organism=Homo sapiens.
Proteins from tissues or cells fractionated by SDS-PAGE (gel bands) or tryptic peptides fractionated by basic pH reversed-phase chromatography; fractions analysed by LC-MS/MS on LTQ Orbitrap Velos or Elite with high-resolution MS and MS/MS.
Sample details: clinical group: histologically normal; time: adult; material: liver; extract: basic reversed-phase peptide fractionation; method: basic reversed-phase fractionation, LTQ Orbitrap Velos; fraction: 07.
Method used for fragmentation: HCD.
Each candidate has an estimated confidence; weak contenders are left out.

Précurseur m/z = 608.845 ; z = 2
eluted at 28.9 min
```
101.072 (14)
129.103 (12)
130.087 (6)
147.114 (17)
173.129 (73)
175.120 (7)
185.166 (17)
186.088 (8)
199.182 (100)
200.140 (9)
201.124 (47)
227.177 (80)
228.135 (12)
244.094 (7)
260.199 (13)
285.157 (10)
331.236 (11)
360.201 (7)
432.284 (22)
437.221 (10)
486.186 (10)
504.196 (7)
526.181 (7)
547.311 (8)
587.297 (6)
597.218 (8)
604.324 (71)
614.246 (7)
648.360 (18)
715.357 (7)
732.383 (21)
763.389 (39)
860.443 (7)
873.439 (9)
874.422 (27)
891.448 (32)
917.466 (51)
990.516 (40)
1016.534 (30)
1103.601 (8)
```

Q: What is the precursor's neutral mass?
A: 1215.675 Da, which is the difference m/z − 1.00728 multiplied by 2.

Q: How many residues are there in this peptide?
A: Peptide length = 11 residues.

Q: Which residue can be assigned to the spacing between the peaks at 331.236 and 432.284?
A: Peak-to-peak difference 101.048; matches threonine (T), residue mass 101.048.

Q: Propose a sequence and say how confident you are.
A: ILVQDTDTALK (very strong, 99%)

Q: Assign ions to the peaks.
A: a2 (199.182), b2 (227.177), y9 (990.516), y7 (763.389), y8 (891.448), y8-NH3 (874.422), y4 (432.284), y6 (648.360), y1 (147.114), Q immonium (101.072), y2 (260.199), internal-VQ (228.135), y1-H2O (129.103), y3 (331.236), y8-H2O++ (437.221), y8-H2O (873.439), internal-VQ-CO (200.140), y10 (1103.601), y5 (547.311), internal-QD (244.094), y1-NH3 (130.087)